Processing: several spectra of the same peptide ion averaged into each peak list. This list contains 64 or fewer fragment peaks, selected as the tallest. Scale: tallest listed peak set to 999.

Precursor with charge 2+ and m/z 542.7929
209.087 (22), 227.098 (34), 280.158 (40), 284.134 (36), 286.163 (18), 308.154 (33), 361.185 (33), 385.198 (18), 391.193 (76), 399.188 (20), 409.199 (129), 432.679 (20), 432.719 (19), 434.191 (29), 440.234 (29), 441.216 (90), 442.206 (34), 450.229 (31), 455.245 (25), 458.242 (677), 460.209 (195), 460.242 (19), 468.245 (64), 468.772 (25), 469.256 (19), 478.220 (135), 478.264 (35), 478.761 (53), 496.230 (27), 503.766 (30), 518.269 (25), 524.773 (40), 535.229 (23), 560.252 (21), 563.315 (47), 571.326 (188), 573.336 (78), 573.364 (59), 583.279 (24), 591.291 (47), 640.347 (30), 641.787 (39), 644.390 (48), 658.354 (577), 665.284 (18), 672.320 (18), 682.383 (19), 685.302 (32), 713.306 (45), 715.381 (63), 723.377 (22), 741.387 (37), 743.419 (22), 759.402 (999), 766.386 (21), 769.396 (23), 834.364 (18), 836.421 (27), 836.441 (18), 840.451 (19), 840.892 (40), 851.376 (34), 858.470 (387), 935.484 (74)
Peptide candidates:
1. EPVTSIPWR (prob. 99%)
Modifications: none | Formula: C50H77N13O14 | Calculated mass: 1083.5713 Da | Bond coverage: 7 of 8
Marked peaks: y6 759.402, y3 458.242, y5 658.354, y7 858.470, y4 571.326, b4-H2O 409.199, y3-NH3 441.216, y6-H2O 741.387, internal PW 284.134, y8²⁺ 478.264, b2 227.098, b3-H2O 308.154, y2 361.185, y5-H2O 640.347, y3-H2O 440.234, b5-H2O 496.230, b2-H2O 209.087, y8-H2O²⁺ 469.256, y7-H2O 840.451, internal PVTS 385.198, y4²⁺ 286.163

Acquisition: Species: Zea mays. Fragmentation = CID.